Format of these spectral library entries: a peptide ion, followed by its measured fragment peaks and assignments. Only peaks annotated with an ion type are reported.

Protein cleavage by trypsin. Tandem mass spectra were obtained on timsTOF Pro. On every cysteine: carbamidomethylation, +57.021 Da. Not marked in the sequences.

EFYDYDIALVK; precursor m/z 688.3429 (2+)
246.179 4 y2
249.120 17 a2
259.105 2 b2-H2O
277.117 11 b2
279.095 16 int(YD)
284.197 2 int(ALV)
359.266 4 y3
392.179 10 int(YDI)
394.121 6 int(DYD)
402.726 2 y7-NH3^2
413.239 3 int(DIAL)
422.170 9 b3-H2O
430.301 37 y4
440.179 3 b3
463.219 4 int(YDIA)
507.206 9 int(DYDI)
537.194 9 b4-H2O
541.280 2 y9-H2O^2
543.386 13 y5
550.287 2 y9^2
555.207 7 b4
557.185 17 int(YDYD)
658.411 59 y6
700.263 2 b5-H2O
815.283 7 b6-H2O
821.474 56 y7
928.364 2 b7-H2O
936.503 100 y8
1099.567 70 y9
ID confidence: secure

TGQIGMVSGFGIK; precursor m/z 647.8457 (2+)
260.196 2 y2
287.133 11 b3
302.151 2 int(IGM)
349.150 6 int(SGFG)
372.220 2 a4
400.221 4 b4
439.228 3 b5-H2O
464.288 5 y4
521.304 6 y5
559.803 2 y11-H2O^2
588.811 2 y12-NH3^2
608.337 25 y6
707.406 19 y7
838.446 8 y8
877.466 2 y9-H2O
895.469 100 y9
1008.552 13 y10
ID confidence: secure

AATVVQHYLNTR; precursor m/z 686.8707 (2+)
244.127 2 b3
277.152 1 int(YL)
325.182 4 b4-H2O
343.197 6 b4
365.190 2 int(VQH)
390.208 4 y3
414.270 2 a5
424.252 2 b5-H2O
442.267 2 b5
464.258 1 int(VVQH)
503.292 8 y4
528.254 2 int(VQHY)
556.792 3 y9-NH3^2
570.322 1 b6
607.324 4 y10-NH3^2
651.349 7 y11^2
666.355 23 y5
707.376 2 b7
786.390 1 y6-NH3
803.414 35 y6
870.442 6 b8
913.457 14 y7-H2O
931.471 44 y7
1013.516 6 y8-NH3
1030.540 39 y8
1129.610 23 y9
1230.658 26 y10
1372.731 100 precursor
ID confidence: secure